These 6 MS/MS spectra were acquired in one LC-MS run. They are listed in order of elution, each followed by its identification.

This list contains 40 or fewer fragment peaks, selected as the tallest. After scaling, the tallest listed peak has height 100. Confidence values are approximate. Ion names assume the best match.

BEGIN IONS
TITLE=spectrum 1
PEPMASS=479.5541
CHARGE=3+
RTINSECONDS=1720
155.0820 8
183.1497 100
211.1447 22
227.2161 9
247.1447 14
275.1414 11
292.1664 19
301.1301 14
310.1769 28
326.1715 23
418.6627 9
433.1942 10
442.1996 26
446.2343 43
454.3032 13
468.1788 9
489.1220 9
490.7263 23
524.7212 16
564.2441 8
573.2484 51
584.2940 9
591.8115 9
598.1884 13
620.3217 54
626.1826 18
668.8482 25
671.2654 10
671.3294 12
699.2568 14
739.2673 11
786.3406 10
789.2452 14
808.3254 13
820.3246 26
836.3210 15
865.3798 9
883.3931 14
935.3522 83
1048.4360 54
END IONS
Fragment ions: b2-NH3+ 275.1414 | b2+ 292.1664 | y2+ 310.1769 | internal PLD 326.1715 | y7++ 468.1788 | internal DC[+45.9877]SH 489.1220 | y8++ 524.7212 | b9++ 564.2441 | y9++ 573.2484 | y4+ 584.2940 | y5+ 671.3294 | internal PLDC[+45.9877]SH 699.2568 | y6+ 820.3246 | y7+ 935.3522 | y8+ 1048.4360
Call: YKPLDC[+45.9877]SHHYK (highly likely)
Source protein: Microfibril-associated glycoprotein 4-like (mfap4.14, A0A2R8RUH9)

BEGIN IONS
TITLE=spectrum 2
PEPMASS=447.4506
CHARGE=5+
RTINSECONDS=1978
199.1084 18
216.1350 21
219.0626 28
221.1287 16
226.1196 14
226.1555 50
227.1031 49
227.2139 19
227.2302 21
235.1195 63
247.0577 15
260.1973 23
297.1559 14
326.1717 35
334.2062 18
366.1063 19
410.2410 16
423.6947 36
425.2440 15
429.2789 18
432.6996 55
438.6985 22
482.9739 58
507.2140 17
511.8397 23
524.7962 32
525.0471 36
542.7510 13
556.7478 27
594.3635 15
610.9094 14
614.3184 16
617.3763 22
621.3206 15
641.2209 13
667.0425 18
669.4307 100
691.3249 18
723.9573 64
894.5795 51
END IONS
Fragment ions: internal PE-CO 199.1084 | internal SK 216.1350 | internal PC[+45.9877]-CO 219.0626 | internal PQ 226.1196 | internal KP 226.1555 | internal PE 227.1031 | b2+ 235.1195 | internal PC[+45.9877] 247.0577 | y2+ 260.1973 | internal PQA 297.1559 | internal PEV 326.1717 | b3-H2O+ 366.1063 | internal PQAL 410.2410 | y13+++ 482.9739 | b9++ 507.2140 | y9++ 511.8397 | b10++ 556.7478 | y11++ 610.9094 | y17+++ 617.3763 | b6-H2O+ 641.2209 | y18+++ 667.0425 | y6+ 669.4307 | y13++ 723.9573 | y8+ 894.5795
Call: HPC[+45.9877]TSSKPEVVKPKPQALLK (highly likely)
Source protein: Tudor domain-containing 6 (tdrd6, F1R237)

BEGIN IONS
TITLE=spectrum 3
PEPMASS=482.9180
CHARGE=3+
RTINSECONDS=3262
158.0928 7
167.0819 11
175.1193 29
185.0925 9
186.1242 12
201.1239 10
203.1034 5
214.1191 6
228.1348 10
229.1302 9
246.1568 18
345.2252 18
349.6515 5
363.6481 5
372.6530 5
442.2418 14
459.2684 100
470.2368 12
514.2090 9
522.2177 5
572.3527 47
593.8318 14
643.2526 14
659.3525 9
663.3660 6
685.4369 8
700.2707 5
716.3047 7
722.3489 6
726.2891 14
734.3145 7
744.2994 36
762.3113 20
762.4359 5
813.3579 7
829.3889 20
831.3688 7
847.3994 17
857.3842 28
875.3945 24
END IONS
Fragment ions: y1-NH3+ 158.0928 | y1+ 175.1193 | internal NV-CO 186.1242 | internal NV 214.1191 | internal IN 228.1348 | y2-NH3+ 229.1302 | y2+ 246.1568 | y3+ 345.2252 | b6-H2O++ 372.6530 | y4-NH3+ 442.2418 | y4+ 459.2684 | b4-H2O+ 514.2090 | y5+ 572.3527 | y10++ 593.8318 | b5-H2O+ 643.2526 | y11++ 659.3525 | y6+ 685.4369 | a6+ 734.3145 | b6-H2O+ 744.2994 | b6+ 762.3113 | a7+ 847.3994 | b7-H2O+ 857.3842 | b7+ 875.3945
Call: EMDRETLINVAR (almost certain)
Chemical formula: C59H103N19O21S | Calculated monoisotopic mass: 1445.7297 Da | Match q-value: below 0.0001 | Source protein: Chaperonin-containing TCP1, subunit 6A (zeta 1) (cct6a, Q7ZYX4)

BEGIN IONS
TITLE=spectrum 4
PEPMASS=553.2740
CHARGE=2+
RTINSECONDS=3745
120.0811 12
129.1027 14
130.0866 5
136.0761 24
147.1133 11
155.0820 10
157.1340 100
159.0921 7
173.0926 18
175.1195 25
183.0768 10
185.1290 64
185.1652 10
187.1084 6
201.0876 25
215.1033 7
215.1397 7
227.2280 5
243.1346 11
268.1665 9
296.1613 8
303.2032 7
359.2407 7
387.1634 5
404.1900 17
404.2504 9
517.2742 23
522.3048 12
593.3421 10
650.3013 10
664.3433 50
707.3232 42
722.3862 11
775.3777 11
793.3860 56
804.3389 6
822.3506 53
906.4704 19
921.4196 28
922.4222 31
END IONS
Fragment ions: y1-H2O+ 129.1027 | y1-NH3+ 130.0866 | y1+ 147.1133 | internal GP 155.0820 | a2+ 157.1340 | b2+ 185.1290 | internal VD-CO 187.1084 | internal VD 215.1033 | y3+ 303.2032 | y4+ 404.2504 | y6+ 650.3013 | y7+ 707.3232 | y8-H2O+ 804.3389 | y8+ 822.3506 | y9+ 921.4196 | y9+ 13C 922.4222
Call: ALVDGPC[+45.9877]TGVK (highly likely)
Source protein: Large ribosomal subunit protein eL14 (rpl14, Q6DRN7)

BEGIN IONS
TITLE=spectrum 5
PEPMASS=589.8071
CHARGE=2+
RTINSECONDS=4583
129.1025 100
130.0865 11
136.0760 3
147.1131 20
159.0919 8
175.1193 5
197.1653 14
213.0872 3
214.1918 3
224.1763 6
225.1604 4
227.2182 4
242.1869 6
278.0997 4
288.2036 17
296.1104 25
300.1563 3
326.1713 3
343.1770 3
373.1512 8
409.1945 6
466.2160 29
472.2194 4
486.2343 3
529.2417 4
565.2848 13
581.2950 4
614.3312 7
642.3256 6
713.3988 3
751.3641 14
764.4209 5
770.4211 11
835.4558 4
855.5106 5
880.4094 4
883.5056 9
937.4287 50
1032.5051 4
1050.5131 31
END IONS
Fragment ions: y1-H2O+ 129.1025 | y1-NH3+ 130.0865 | y1+ 147.1131 | Imm-W 159.0919 | a2+ 214.1918 | b2-H2O+ 224.1763 | b2-NH3+ 225.1604 | b2+ 242.1869 | y2-H2O+ 278.0997 | y2+ 296.1104 | internal LGE 300.1563 | internal WVG 343.1770 | internal GEW 373.1512 | y3+ 409.1945 | y4+ 466.2160 | internal GEWV 472.2194 | internal LGEW 486.2343 | y5+ 565.2848 | p-NH3++ 581.2950 | b5+ 614.3312 | b6+ 713.3988 | y6+ 751.3641 | b7+ 770.4211 | a8+ 855.5106 | y7+ 880.4094 | b8+ 883.5056 | y8+ 937.4287 | b9+ 1032.5051 | y9+ 1050.5131
Call: KLGEWVGLC[+45.9877]K (highly likely)
Source protein: 40S ribosomal protein S12 (rps12, Q6PC90)

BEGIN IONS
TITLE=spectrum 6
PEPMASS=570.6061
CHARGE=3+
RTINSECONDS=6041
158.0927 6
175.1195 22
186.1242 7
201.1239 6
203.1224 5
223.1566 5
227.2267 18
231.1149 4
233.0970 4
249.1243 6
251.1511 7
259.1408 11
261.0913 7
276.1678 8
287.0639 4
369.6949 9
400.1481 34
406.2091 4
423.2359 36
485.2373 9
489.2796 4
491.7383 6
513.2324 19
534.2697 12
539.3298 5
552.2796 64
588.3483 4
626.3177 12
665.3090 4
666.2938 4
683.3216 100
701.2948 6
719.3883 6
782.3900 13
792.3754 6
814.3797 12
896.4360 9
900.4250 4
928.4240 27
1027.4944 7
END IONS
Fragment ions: y1-NH3+ 158.0927 | y1+ 175.1195 | internal VM-CO 203.1224 | internal HL-CO 223.1566 | internal VM 231.1149 | internal ME-CO 233.0970 | internal FT 249.1243 | internal HL 251.1511 | y2-NH3+ 259.1408 | internal ME 261.0913 | y2+ 276.1678 | internal C[+45.9877]H 287.0639 | b3+ 400.1481 | y3-NH3+ 406.2091 | y3+ 423.2359 | a4+ 485.2373 | b4+ 513.2324 | y4-H2O+ 534.2697 | y4+ 552.2796 | b5+ 626.3177 | y5-H2O+ 665.3090 | y5-NH3+ 666.2938 | y5+ 683.3216 | y6+ 782.3900 | b7+ 814.3797 | y7+ 896.4360 | a8+ 900.4250 | b8+ 928.4240 | b9+ 1027.4944
Call: LC[+45.9877]HLLGMNVMEFTR (highly likely)
Source protein: Myosin-10 isoform X1 (myh10, A0A8M3BA62)

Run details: This sample is of Danio rerio origin. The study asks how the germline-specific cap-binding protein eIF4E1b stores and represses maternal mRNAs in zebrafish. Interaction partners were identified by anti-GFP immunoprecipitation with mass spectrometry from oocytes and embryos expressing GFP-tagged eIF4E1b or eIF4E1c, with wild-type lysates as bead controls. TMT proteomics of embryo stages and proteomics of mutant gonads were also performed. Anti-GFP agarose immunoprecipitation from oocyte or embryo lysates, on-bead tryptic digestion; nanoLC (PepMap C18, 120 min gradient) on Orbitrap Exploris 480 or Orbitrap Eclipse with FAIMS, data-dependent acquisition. Proteins were proteolysed with trypsin. Spectra were acquired by HCD fragmentation.